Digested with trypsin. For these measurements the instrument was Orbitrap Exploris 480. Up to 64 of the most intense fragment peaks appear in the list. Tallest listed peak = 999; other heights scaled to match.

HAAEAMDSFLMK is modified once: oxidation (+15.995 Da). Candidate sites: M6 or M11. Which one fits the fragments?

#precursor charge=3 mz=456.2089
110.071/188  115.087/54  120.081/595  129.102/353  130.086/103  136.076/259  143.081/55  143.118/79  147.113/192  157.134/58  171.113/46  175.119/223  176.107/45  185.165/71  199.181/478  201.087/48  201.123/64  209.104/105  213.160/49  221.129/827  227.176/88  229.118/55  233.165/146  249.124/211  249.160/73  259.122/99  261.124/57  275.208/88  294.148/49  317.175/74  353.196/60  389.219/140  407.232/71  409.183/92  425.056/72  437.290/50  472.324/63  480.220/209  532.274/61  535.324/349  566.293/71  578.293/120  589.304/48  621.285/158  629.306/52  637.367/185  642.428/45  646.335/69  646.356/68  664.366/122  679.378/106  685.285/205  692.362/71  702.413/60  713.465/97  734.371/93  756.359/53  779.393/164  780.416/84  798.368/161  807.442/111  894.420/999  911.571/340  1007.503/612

Localization to M11 is in line with y2 at 294.148, y3 at 407.232 and y6 at 756.359; localization to M6 is not. M11 is the site: HAAEAMDSFLM[Oxidation]K.

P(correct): 0.99
Peak identities: y1 147.113; y2 294.148; y3 407.232; y6 756.359; b2 209.104; b4 409.183; b5 480.220; y1-H2O 129.102; y1-NH3 130.086; y3-H2O 389.219; y6-CH4SO 692.362; imm(H) 110.071; imm(F) 120.081
Another precursor seems to contribute: TFIIDDEPYKK, charge 3, m/z 456.91; its peaks: b2 249.124; y2 275.208; y4 535.324; y5 664.366; y6 779.393; y7 894.420; y8 1007.503